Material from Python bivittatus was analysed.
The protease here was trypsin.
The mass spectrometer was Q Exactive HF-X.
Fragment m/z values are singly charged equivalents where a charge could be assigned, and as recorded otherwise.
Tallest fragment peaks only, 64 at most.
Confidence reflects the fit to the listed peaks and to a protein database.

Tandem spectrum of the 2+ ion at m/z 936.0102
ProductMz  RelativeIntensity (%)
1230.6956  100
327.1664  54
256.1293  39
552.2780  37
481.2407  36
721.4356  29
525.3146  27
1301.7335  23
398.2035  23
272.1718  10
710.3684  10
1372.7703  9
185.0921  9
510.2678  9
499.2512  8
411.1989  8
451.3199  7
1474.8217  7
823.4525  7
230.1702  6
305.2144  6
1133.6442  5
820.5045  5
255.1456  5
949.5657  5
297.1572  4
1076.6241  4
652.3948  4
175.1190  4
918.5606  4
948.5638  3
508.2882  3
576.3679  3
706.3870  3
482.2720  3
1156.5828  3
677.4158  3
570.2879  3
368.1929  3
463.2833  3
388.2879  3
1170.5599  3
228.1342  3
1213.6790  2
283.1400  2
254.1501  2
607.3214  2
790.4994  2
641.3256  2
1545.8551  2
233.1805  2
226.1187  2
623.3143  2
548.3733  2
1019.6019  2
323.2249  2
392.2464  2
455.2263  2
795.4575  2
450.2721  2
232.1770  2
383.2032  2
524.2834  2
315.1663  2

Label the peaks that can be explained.
175.1190  y1
272.1718  y2
525.3146  y5
721.4356  y7
820.5045  y8
948.5638  y10
1019.6019  y11
1076.6241  y12
1133.6442  y13
1230.6956  y14
1301.7335  y15
1372.7703  y16
185.0921  b2
256.1293  b3
327.1664  b4
398.2035  b5
499.2512  b6
570.2879  b7
641.3256  b8
255.1456  y2-NH3
508.2882  y5-NH3
1213.6790  y14-NH3
481.2407  b6-H2O
552.2780  b7-H2O
623.3143  b8-H2O
228.1342  a3
226.1187  int. APG
254.1501  int. VPG
283.1400  int. APGG
297.1572  int. AAPG
315.1663  int. AAAT
411.1989  int. PGGAGA
450.2721  int. PVPGV

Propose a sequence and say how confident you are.
1. [Acetyl]-AAAAATAAPGGAGAVPVPGVPR (very strong, 99%)

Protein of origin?
Mitogen-activated protein kinase (LOC103059169, A0A9F2NAW5), residues 2 to 23.

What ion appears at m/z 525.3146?
The peak at m/z 525.3146 is y5: the last 5 residues (PGVPR), charge 1+.